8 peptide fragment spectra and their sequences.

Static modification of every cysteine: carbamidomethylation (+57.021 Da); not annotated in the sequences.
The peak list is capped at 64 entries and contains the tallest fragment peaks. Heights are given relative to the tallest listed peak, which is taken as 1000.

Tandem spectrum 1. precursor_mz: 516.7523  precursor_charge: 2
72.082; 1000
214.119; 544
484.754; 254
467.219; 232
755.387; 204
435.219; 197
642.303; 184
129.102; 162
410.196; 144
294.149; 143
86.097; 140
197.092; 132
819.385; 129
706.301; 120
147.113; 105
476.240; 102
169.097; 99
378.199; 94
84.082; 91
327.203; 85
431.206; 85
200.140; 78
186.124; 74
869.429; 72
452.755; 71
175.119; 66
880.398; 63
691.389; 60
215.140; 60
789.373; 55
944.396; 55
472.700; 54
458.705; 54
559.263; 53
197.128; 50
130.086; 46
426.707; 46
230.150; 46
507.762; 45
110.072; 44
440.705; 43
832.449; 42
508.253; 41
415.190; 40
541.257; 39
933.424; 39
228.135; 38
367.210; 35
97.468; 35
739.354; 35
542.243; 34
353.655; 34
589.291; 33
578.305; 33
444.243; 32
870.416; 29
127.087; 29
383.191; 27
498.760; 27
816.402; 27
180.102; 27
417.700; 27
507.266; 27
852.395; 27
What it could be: {"VNLM[+15.9949]QHM[+15.9949]K": 0.99}
Modifications: oxidation on M4 and oxidation on M7
Elemental formula: C42H73N13O13S2
Calculated monoisotopic mass: 1031.4892 Da
Mass error: +0.8 ppm
Explained peaks:
- 72.08: immonium V
- 214.12: b2
- 484.75: prec-CH4SO^2
- 467.22: y7^2
- 755.39: y6-CH4SO
- 435.22: y7-CH4SO^2
- 642.30: y5-CH4SO
- 129.10: y1-H2O
- 410.20: y6^2
- 294.15: y2
- 86.10: immonium L/I
- 197.09: b2-NH3
- 819.39: y6
- 706.30: y5
- 147.11: y1
- 378.20: y6-CH4SO^2
- 84.08: immonium K-NH3
- 327.20: b3
- 431.21: y3
- 200.14: int NL-CO
- 186.12: a2
- 869.43: y7-CH4SO
- 458.71: y7-NH3^2
- 559.26: y4
- 130.09: y1-NH3
- 230.15: y2-CH4SO
- 110.07: immonium H
- 541.26: y4-H2O
- 933.42: y7
- 228.14: int NL
- 367.21: y3-CH4SO
- 739.35: b6
- 542.24: y4-NH3
- 353.66: y5^2

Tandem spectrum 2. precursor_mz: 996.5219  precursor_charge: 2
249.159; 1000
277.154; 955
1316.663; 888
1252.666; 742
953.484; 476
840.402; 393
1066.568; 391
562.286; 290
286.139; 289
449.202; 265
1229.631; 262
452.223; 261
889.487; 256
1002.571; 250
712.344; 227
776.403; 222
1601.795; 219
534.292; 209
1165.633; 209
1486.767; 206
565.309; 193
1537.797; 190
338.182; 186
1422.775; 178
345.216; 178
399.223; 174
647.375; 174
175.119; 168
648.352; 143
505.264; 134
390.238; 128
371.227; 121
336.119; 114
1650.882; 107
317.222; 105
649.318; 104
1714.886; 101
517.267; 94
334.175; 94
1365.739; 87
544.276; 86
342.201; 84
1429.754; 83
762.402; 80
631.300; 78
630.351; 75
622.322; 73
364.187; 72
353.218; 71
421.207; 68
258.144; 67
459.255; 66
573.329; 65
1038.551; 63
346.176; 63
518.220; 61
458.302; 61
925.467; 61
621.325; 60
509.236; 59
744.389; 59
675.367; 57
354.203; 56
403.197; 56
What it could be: {"YLLDGISYLLQM[+15.9949]LNYR isolated at M+1": 0.99}
Modifications: oxidation on M12
Elemental formula: C92H143N21O26S
Calculated monoisotopic mass: 1990.0234 Da
Explained peaks:
- 249.16: a2
- 277.15: b2
- 1316.66: y10
- 1252.67: y10-CH4SO
- 953.48: y7
- 840.40: y6
- 1066.57: y8
- 562.29: b5
- 286.14: int LDG
- 1229.63: y9
- 452.22: y3
- 889.49: y7-CH4SO
- 1002.57: y8-CH4SO
- 712.34: y5
- 776.40: y6-CH4SO
- 1601.80: y13
- 534.29: a5
- 1165.63: y9-CH4SO
- 1486.77: y12
- 565.31: y4
- 1537.80: y13-CH4SO
- 338.18: y2
- 1422.78: y12-CH4SO
- 399.22: int LLDG
- 647.38: a6
- 175.12: y1
- 648.35: y5-CH4SO
- 505.26: b4
- 390.24: b3
- 1650.88: y14-CH4SO
- 1714.89: y14
- 1365.74: y11-CH4SO
- 544.28: b5-H2O
- 342.20: int LLD
- 1429.75: y11
- 762.40: b7
- 364.19: int ISY
- 421.21: int GISY
- 258.14: int GIS
- 1038.55: b9
- 346.18: int ISY-H2O
- 925.47: b8
- 744.39: b7-H2O
- 675.37: b6

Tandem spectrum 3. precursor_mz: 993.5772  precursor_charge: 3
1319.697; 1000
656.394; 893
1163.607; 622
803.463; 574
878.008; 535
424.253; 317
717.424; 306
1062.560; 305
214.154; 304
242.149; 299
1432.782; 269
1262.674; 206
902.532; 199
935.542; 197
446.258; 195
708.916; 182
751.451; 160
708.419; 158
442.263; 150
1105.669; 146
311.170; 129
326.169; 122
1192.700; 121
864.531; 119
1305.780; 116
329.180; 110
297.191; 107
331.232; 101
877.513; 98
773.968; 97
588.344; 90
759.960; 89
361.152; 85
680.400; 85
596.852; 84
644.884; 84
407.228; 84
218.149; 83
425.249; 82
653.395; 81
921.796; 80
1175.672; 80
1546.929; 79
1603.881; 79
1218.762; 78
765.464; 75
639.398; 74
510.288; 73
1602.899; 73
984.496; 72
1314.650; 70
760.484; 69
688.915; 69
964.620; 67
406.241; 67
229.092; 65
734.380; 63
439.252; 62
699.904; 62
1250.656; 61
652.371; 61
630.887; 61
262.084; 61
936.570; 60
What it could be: {"QISLPAKLINGGIAGLIGVTCVFPIDLAK": 0.99}
Modifications: only the fixed ones
Elemental formula: C137H232N34O37S
Calculated monoisotopic mass: 2977.7038 Da
Mass error: +2.0 ppm
Explained peaks:
- 1319.70: y12
- 656.39: y6
- 1163.61: y10
- 803.46: y7
- 424.25: b4-H2O
- 717.42: b15^2
- 1062.56: y9
- 214.15: a2
- 242.15: b2
- 1432.78: y13
- 1262.67: y11
- 902.53: y8
- 446.26: y4
- 708.92: b15-NH3^2
- 708.42: b15-H2O^2
- 442.26: b4
- 311.17: b3-H2O
- 326.17: int PID
- 1192.70: b12
- 1305.78: b13
- 329.18: b3
- 297.19: int PAK
- 331.23: y3
- 773.97: b16^2
- 588.34: b12-NH3^2
- 361.15: int VTC
- 680.40: b14-NH3^2
- 596.85: b12^2
- 644.88: b13-NH3^2
- 218.15: y2
- 425.25: b4-H2O+i
- 653.40: b13^2
- 1175.67: b12-NH3
- 1546.93: b16
- 1603.88: y15+i
- 510.29: int PIDLA
- 1602.90: y15
- 688.92: b14^2
- 964.62: b9
- 229.09: int NGG
- 439.25: int PIDL
- 262.08: int TC

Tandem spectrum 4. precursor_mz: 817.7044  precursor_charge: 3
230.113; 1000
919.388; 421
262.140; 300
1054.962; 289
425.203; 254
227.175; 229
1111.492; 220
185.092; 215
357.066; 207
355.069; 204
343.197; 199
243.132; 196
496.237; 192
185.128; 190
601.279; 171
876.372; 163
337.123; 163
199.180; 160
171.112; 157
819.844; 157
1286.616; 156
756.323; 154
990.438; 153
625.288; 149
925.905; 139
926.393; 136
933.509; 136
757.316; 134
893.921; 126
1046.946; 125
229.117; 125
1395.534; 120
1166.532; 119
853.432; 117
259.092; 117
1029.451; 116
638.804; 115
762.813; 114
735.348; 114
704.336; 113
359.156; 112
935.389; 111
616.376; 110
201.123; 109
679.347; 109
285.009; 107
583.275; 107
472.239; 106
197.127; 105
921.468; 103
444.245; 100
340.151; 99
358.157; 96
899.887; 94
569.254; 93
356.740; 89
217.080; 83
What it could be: {"SAALEEVLDKDDM[+15.9949]VYMEAYDK": 0.98}
Modifications: oxidation on M13
Elemental formula: C105H163N23O40S2
Calculated monoisotopic mass: 2450.0869 Da
Mass error: +1.8 ppm
Explained peaks:
- 230.11: b3
- 919.39: y7
- 262.14: y2
- 1054.96: y17^2
- 425.20: y3
- 1111.49: y18^2
- 343.20: b4
- 243.13: int LE
- 496.24: y4
- 185.13: int AL
- 601.28: b6
- 876.37: y14^2
- 819.84: y13^2
- 1286.62: b12
- 756.32: y6
- 990.44: y16^2
- 625.29: y5
- 925.91: y15^2
- 926.39: y15^2+i
- 757.32: y6+i
- 893.92: y15-CH4SO^2
- 229.12: int EV
- 1395.53: y11
- 259.09: int EE
- 359.16: int DKD
- 201.12: int EV-CO
- 583.28: b6-H2O
- 472.24: b5
- 444.25: a5
- 340.15: int EEV-H2O
- 358.16: int EEV

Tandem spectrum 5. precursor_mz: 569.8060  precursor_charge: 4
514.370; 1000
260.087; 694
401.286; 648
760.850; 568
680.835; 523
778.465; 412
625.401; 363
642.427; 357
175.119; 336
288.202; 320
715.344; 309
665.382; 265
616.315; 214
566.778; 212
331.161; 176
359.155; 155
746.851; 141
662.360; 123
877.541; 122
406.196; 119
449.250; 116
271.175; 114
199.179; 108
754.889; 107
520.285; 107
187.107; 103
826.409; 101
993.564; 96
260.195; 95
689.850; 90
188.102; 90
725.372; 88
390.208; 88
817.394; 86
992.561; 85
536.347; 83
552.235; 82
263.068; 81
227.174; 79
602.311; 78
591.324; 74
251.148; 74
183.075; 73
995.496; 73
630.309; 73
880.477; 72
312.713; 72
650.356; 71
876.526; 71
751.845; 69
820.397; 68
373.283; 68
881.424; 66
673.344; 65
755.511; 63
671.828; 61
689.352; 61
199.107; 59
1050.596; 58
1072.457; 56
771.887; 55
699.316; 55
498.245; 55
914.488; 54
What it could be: {"TPLHAAAFADHVECLQLLLR isolated at M+1": 0.99}
Modifications: only the fixed ones
Elemental formula: C102H163N29O28S
Calculated monoisotopic mass: 2274.1943 Da
Explained peaks:
- 514.37: y4
- 401.29: y3
- 760.85: b14^2
- 680.84: b13^2
- 625.40: y5-NH3
- 642.43: y5
- 175.12: y1
- 288.20: y2
- 616.32: b12^2
- 566.78: b11^2
- 662.36: b7
- 449.25: b4
- 271.18: y2-NH3
- 199.18: int LL-CO
- 520.29: b5
- 689.85: y11-NH3^2
- 817.39: b15^2
- 227.17: int LL
- 591.32: b6
- 251.15: int LH
- 995.50: b10
- 751.85: b14-H2O^2
- 881.42: b16^2
- 755.51: y6
- 671.83: b13-H2O^2
- 199.11: b2
- 498.25: b10^2

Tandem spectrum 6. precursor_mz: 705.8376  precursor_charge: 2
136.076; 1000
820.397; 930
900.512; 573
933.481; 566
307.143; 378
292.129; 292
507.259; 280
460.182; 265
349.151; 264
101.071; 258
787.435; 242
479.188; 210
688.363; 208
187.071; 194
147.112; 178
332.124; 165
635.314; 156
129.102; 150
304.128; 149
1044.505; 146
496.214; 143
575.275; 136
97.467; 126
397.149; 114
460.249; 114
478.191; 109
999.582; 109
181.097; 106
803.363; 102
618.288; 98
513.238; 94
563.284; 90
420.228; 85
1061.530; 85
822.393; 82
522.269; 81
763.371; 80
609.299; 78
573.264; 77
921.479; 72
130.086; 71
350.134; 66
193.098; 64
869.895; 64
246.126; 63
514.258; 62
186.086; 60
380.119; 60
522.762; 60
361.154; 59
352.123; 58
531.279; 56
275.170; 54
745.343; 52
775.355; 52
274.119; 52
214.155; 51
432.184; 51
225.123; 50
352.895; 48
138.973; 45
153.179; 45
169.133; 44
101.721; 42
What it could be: {"EGYQLGQQSLCK": 0.99}
Modifications: only the fixed ones
Elemental formula: C59H95N17O21S
Calculated monoisotopic mass: 1409.6609 Da
Mass error: -0.2 ppm
Explained peaks:
- 136.08: immonium Y
- 820.40: y7
- 933.48: y8
- 307.14: y2
- 292.13: int YQ
- 507.26: y4
- 460.18: b4-H2O
- 349.15: int GYQ
- 101.07: immonium Q
- 187.07: b2
- 147.11: y1
- 332.12: b3-H2O
- 635.31: y5
- 129.10: y1-H2O
- 1044.51: y9-NH3
- 478.19: b4
- 803.36: y7-NH3
- 618.29: y5-NH3
- 420.23: y3
- 1061.53: y9
- 522.27: y9-H2O^2
- 763.37: y6
- 573.26: b5-H2O
- 130.09: y1-NH3
- 350.13: b3
- 246.13: int LC-CO
- 186.09: int GQ
- 522.76: y9-NH3^2
- 361.15: int SLC
- 531.28: y9^2
- 274.12: int LC

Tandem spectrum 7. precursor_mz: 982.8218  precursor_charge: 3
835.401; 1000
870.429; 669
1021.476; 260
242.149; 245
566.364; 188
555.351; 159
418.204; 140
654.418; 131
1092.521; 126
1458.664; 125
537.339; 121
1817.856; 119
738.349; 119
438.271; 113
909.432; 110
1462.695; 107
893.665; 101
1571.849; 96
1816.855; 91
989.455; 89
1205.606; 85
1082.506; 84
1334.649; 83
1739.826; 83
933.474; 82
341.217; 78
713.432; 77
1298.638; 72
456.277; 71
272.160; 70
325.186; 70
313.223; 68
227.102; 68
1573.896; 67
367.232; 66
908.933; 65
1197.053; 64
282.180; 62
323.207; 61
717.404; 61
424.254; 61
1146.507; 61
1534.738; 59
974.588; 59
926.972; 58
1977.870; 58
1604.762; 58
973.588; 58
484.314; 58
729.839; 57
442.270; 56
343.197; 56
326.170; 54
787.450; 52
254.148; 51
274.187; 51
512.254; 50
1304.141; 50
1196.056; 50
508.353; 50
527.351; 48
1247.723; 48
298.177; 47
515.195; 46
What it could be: {"AVAVTLVESVCPDAAGAELAWPPEEHAR isolated at M+1": 0.99}
Modifications: only the fixed ones
Elemental formula: C129H201N35O42S
Calculated monoisotopic mass: 2944.4389 Da
Explained peaks:
- 835.40: y7
- 1021.48: y8
- 242.15: b3
- 555.35: b6
- 418.20: y7^2
- 654.42: b7
- 1092.52: y9
- 537.34: b6-H2O
- 1817.86: y17+i
- 738.35: y6
- 909.43: y17^2+i
- 1462.70: y13
- 1816.86: y17
- 1205.61: y10
- 1334.65: y11
- 341.22: b4
- 272.16: int AVT
- 313.22: a4
- 227.10: int PE
- 908.93: y17^2
- 323.21: b4-H2O
- 424.25: b5-H2O
- 1146.51: y21^2
- 1604.76: y15
- 442.27: b5
- 254.15: int AVT-H2O
- 512.25: y4
- 1196.06: y22^2
- 527.35: a6

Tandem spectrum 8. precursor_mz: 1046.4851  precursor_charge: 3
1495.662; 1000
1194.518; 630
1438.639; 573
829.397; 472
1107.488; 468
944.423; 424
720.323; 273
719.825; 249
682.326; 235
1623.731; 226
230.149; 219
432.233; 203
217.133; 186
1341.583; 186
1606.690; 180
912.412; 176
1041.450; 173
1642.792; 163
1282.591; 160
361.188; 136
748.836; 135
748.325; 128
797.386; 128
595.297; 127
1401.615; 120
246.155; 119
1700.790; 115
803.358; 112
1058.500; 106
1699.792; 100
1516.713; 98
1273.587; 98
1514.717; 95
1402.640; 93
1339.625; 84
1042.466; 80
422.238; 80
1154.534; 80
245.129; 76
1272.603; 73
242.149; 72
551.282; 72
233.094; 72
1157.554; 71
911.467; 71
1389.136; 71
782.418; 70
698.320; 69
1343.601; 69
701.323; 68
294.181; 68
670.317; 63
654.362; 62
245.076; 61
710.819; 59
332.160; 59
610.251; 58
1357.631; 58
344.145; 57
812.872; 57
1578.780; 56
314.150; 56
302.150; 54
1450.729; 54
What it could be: {"MTKPPVQEM[+15.9949]VDELQGPFSYDFSYWAR": 0.99}
Modifications: oxidation on M9
Elemental formula: C143H205N33O43S2
Calculated monoisotopic mass: 3136.4310 Da
Mass error: +0.8 ppm
Explained peaks:
- 1495.66: y12
- 1194.52: y9
- 1438.64: y11
- 829.40: y6
- 1107.49: y8
- 944.42: y7
- 720.32: y11^2+i
- 719.83: y11^2
- 682.33: y5
- 1623.73: y13
- 230.15: int TK
- 432.23: y3
- 217.13: int PF-CO
- 1341.58: y10
- 1606.69: y13-NH3
- 1642.79: b14
- 361.19: b3
- 748.84: y12^2+i
- 748.33: y12^2
- 595.30: y4
- 1401.62: b12
- 246.16: y2
- 1700.79: b15+i
- 803.36: y13-H2O^2
- 1058.50: b9
- 1699.79: b15
- 1273.59: b11+i
- 1514.72: b13
- 1402.64: b12+i
- 422.24: int PPVQ
- 245.13: int PF
- 1272.60: b11
- 242.15: int LQ
- 551.28: int PPVQE
- 233.09: b2
- 1157.55: b10
- 911.47: b8
- 1389.14: y23^2
- 782.42: b7
- 698.32: int PPVQEM[+15.9949]
- 701.32: b12^2
- 294.18: int PPV
- 654.36: b6
- 245.08: int DE
- 710.82: y11-H2O^2
- 332.16: int PFS
- 610.25: int PFSYD
- 344.15: int VDE
- 1578.78: b14-CH4SO
- 314.15: int PFS-H2O
- 302.15: int GPF
- 1450.73: b13-CH4SO

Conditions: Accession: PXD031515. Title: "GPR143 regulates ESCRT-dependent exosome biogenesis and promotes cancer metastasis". organism=Homo sapiens. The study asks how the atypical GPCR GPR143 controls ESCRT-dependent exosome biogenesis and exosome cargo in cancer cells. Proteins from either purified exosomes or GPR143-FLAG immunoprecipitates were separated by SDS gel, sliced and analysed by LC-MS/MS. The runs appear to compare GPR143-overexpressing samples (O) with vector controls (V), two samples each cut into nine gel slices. Mass spectrometer used: Q Exactive.